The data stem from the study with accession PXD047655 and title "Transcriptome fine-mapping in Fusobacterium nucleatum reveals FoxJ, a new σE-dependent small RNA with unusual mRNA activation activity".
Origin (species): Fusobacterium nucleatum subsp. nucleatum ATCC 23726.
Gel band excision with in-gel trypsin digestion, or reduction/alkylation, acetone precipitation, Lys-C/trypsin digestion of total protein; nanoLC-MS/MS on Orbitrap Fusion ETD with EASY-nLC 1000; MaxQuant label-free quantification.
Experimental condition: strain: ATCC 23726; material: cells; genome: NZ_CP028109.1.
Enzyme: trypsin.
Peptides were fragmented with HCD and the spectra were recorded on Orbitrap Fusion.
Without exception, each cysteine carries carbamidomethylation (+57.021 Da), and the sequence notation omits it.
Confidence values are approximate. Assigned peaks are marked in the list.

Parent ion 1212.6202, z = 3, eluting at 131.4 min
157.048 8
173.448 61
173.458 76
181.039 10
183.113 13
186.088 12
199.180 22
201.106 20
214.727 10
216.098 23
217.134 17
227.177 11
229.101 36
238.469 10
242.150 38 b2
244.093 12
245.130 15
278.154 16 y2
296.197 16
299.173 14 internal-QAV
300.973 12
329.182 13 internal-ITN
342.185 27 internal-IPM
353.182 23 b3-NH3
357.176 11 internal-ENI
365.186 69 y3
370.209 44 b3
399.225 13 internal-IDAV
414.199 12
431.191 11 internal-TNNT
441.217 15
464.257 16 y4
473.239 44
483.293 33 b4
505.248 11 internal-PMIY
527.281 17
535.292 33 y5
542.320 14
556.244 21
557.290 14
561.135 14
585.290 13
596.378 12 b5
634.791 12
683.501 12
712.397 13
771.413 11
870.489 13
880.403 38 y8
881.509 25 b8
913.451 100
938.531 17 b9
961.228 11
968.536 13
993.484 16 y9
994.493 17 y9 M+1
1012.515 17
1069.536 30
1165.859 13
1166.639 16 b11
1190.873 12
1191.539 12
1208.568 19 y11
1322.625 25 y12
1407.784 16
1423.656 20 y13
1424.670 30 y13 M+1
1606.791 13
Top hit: LQQLIDAVGVENIPMIYTTITNNTICGQAVSMK
Confidence: likely, 80%
Lower-ranked matches: LQQLIDAVGIENIPMIYTTVTNNTICGQAVSMK, unlikely, 5%
The evidence is split between these peptides.
Observed mass: 3634.839 Da